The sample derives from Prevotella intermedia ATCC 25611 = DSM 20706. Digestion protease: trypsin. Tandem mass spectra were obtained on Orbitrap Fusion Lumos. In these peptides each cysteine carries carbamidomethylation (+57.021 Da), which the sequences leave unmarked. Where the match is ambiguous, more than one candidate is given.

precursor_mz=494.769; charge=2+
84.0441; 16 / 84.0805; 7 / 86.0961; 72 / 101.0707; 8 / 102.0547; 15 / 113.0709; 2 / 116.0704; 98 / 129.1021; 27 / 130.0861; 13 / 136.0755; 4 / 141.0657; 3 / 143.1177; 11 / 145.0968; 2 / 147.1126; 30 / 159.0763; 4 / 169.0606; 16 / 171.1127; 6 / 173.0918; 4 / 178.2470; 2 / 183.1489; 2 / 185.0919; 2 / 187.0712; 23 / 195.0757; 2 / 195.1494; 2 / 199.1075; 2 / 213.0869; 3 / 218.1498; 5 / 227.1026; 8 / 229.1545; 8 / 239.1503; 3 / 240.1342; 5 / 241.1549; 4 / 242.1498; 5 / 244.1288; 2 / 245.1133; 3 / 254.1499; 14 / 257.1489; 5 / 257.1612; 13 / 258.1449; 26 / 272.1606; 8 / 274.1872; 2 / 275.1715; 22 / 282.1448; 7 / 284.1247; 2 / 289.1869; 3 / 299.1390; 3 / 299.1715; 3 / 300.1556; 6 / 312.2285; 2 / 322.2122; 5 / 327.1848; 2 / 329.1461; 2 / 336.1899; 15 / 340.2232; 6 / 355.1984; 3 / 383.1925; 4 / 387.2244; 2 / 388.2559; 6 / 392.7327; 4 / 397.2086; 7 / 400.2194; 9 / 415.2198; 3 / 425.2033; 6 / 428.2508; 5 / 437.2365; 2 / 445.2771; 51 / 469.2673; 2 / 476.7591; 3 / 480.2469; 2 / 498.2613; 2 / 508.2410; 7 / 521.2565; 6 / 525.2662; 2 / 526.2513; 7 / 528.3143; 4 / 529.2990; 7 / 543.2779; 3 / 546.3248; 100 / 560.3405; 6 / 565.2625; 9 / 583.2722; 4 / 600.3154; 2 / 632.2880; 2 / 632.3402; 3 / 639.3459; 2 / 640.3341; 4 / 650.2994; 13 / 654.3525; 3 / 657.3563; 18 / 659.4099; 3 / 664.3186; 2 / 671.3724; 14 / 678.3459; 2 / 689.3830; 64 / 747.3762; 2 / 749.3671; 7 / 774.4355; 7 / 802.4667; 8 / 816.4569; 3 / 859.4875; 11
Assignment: EGLE[+14.0157]TGLQK (0.90)
Elemental formula: C42H73N11O16
Cleavages seen: 8 of 8
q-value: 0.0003
Taxon: Prevotella intermedia
Annotation: 84.0441 is imm(E-H2O), 84.0805 is imm(K-NH3), 86.0961 is imm(L/I), 101.0707 is imm(Q), 102.0547 is a1, 129.1021 is y1-H2O, 130.0861 is y1-NH3, 143.1177 is int. GL-CO, 147.1126 is y1, 159.0763 is a2, 169.0606 is b2-H2O, 171.1127 is int. GL, 187.0712 is b2, 227.1026 is int. E[+14.0157]T-H2O, 229.1545 is int. LE[+14.0157]-CO, 242.1498 is int. LQ, 245.1133 is int. E[+14.0157]T, 257.1489 is int. LE[+14.0157], 257.1612 is y2-H2O, 258.1449 is y2-NH3, 272.1606 is a3, 275.1715 is y2, 282.1448 is b3-H2O, 299.1715 is int. GLQ, 300.1556 is b3, 336.1899 is y6-H2O²⁺, 388.2559 is y3, 392.7327 is y7-H2O²⁺, 400.2194 is int. TGLQ, 415.2198 is int. GLE[+14.0157]T, 425.2033 is b4-H2O, 428.2508 is y4-NH3, 445.2771 is y4, 526.2513 is b5-H2O, 528.3143 is y5-H2O, 529.2990 is y5-NH3, 546.3248 is y5, 583.2722 is b6-H2O, 671.3724 is y6-H2O, 689.3830 is y6, 802.4667 is y7, 859.4875 is y8